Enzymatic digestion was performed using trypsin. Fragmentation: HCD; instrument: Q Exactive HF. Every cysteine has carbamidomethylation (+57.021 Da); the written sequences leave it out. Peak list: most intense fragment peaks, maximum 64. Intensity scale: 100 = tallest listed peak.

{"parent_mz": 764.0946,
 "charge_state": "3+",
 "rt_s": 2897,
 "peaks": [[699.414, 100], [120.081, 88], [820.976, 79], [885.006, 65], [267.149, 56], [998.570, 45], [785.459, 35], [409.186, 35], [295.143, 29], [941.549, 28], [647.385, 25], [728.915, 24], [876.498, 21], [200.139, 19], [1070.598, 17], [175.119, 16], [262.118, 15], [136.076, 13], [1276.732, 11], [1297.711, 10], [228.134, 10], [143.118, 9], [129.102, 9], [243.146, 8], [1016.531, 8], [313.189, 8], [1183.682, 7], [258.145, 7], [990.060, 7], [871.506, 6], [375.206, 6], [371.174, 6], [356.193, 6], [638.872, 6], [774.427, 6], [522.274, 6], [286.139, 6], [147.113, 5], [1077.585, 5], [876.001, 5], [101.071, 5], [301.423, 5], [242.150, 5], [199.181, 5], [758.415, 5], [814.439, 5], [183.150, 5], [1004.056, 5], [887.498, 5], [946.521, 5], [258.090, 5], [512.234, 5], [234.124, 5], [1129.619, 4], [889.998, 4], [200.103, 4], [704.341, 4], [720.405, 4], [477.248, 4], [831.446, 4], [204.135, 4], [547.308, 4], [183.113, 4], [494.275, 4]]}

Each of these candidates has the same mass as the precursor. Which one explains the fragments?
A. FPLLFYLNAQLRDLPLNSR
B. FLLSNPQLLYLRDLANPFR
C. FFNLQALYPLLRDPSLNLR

Candidate C.

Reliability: confident, 99%
Assigned peaks: imm. Q 101.071, imm. F 120.081, imm. Y 136.076, y1 175.119, int(QA) 200.103, int(NL-CO) 200.139, int(NL) 228.134, int(FN-CO) 234.124, int(LQ) 242.150, int(FN) 262.118, a2 267.149, b2 295.143, int(LQA) 313.189, int(NLQ) 356.193, b3 409.186, a4 494.275, b4 522.274, y11-NH3++ 638.872, y11++ 647.385, y6 699.414, b6-NH3 704.341, y12-NH3++ 720.405, y12++ 728.915, precursor-NH3+++ 758.415, y13++ 785.459, y7 814.439, y14++ 820.976, y15-H2O++ 876.001, y15-NH3++ 876.498, y15++ 885.006, y16++ 941.549, y17-NH3++ 990.060, y17++ 998.570, y11-NH3 1276.732